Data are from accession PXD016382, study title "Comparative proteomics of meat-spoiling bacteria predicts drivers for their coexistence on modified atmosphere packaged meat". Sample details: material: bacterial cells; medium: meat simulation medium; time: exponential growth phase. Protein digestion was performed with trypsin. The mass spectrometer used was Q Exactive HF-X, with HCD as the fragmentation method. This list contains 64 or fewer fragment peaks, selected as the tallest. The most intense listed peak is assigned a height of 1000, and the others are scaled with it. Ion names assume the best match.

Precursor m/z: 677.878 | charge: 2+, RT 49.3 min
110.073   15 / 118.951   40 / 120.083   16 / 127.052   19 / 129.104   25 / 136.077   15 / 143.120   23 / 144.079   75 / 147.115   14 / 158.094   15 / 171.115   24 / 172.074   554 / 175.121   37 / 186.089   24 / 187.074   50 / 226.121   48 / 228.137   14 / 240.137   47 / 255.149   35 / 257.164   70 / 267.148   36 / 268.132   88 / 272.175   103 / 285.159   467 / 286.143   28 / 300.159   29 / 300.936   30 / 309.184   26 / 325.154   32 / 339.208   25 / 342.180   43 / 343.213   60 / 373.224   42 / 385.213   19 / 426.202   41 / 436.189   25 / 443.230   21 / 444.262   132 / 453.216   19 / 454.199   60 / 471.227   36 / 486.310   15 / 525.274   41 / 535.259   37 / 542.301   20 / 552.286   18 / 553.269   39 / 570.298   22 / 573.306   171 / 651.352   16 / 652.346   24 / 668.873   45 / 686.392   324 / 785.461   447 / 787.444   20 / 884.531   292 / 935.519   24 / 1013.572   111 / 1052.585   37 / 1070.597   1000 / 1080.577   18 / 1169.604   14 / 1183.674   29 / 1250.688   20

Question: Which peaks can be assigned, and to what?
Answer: y1 +R = 175.121, y2 +P = 272.175, y3 +A = 343.213, y4 +T = 444.262, y5 +E = 573.306, y6 +L = 686.392, y7 +V = 785.461, y8 +V = 884.531, y9 +E = 1013.572, y10 +G = 1070.597, y11 +I = 1183.674, b2 +NG = 172.074, b3 +I = 285.159, b4 +G = 342.180, b5 +E = 471.227, b6 +V = 570.298, y1-NH3 = 158.094, y2-NH3 = 255.149, y10-H2O = 1052.585, b3-H2O = 267.148, b3-NH3 = 268.132, b4-NH3 = 325.154, b5-H2O = 453.216, b5-NH3 = 454.199, b6-H2O = 552.286, b6-NH3 = 553.269, b7-H2O = 651.352, a2 = 144.079, a3 = 257.164, a5 = 443.230, a6 = 542.301, precursor-H2O(2+) = 668.873, internal-GI-CO = 143.120, internal-GI = 171.115, internal-GE = 187.074, internal-GIG = 228.137, internal-GEV = 286.143, internal-IGE = 300.159, internal-GEVV = 385.213

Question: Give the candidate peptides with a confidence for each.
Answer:
- NGIGEVVLETAPR: firm

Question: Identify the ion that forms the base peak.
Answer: m/z: 1070.597 | Ion: y10 | Description: the last 10 residues (GEVVLETAPR), charge 1+

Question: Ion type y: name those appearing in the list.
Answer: y1, y2, y3, y4, y5, y6, y7, y8, y9, y10 and y11.

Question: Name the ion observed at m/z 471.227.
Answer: The signal at m/z 471.227 is annotated b5: the first 5 residues (NGIGE), charge 1+.